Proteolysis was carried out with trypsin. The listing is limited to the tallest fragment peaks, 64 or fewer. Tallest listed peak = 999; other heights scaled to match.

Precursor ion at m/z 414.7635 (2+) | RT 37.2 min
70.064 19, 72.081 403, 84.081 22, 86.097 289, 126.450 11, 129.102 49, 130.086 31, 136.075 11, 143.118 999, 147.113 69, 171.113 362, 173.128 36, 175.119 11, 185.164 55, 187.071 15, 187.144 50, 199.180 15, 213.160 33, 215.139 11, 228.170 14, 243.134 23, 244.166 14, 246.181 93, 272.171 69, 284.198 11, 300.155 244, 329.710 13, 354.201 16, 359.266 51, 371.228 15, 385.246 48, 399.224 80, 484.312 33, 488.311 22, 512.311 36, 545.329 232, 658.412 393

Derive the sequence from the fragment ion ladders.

Converting the precursor at m/z 414.7635 (2+) to neutral mass gives 827.512 Da.

y series, C-terminal end first, starting from the mass of water plus a proton (19.018):
y1 147.113: +128.095 = K
y2 246.181: +99.068 = V
y3 359.266: +113.085 = L/I
y4 488.311: +129.045 = E
y5 545.329: +57.018 = G
y6 658.412: +113.083 = L/I
Delta (MH+ - last y): 170.11 = a mass that would fit A + V, or G + L/I

b fragments, read from the N-terminus, starting with one proton (1.007):
b2 171.113: +170.106 = a mass that would fit A + V, or G + L/I
b3 284.198: +113.085 = L/I

That gives [170.106 Da]LGELVK; these steps do not settle the rest. L stands for leucine or isoleucine, which have the same mass.

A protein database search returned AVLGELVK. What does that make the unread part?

AV weighs 170.106, for the gap of 170.106.
The peptide's calculated mass is 827.512 Da.

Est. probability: 0.99
Labelled peaks:
- 72.081: imm. V
- 84.081: imm. K-NH3
- 86.097: imm. L/I
- 129.102: y1-H2O+
- 130.086: y1-NH3+
- 143.118: a2+
- 147.113: y1+
- 171.113: b2+
- 185.164: internal VL-CO
- 187.071: internal GE
- 213.160: internal VL
- 215.139: internal EL-CO
- 228.170: y2-H2O+
- 243.134: internal EL
- 246.181: y2+
- 284.198: b3+
- 300.155: internal LGE
- 329.710: y6++
- 359.266: y3+
- 399.224: internal VLGE
- 488.311: y4+
- 545.329: y5+
- 658.412: y6+